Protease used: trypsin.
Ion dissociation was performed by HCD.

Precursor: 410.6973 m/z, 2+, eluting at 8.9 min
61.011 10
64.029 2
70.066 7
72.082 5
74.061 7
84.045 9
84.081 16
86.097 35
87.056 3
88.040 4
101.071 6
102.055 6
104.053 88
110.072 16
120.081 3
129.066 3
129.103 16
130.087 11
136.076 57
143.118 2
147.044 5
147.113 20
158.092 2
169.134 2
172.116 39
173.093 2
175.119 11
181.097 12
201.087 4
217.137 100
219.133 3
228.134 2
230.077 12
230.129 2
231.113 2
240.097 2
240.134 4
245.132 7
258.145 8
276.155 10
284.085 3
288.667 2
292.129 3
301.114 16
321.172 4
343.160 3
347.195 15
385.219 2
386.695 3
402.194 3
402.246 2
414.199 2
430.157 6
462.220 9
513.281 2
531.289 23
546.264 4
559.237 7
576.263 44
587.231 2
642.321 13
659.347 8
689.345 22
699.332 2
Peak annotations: {"147.113": "y1 +K", "276.155": "y2 +E", "347.195": "y3 +A", "462.220": "y4 +D", "576.263": "y5 +N", "689.345": "y6 +I", "245.132": "b2 +MI", "129.103": "y1-H2O", "130.087": "y1-NH3", "258.145": "y2-H2O", "559.237": "y5-NH3", "217.137": "a2", "173.093": "internal-AE-CO", "201.087": "internal-AE", "228.134": "internal-IN", "230.077": "internal-ND", "301.114": "internal-NDA", "343.160": "internal-IND", "414.199": "internal-INDA", "430.157": "internal-NDAE", "84.045": "immonium E-H2O", "84.081": "immonium K-NH3", "86.097": "immonium L/I", "87.056": "immonium N", "88.040": "immonium D", "102.055": "immonium E", "104.053": "immonium M"}
Matches: {"MINDAEK": "99%"}
PTMs: none
Elemental formula: C33H57N9O13S
Precursor error: +0.5 ppm
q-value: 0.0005
Neutral mass: 819.380 Da
Stretches of unproven order: none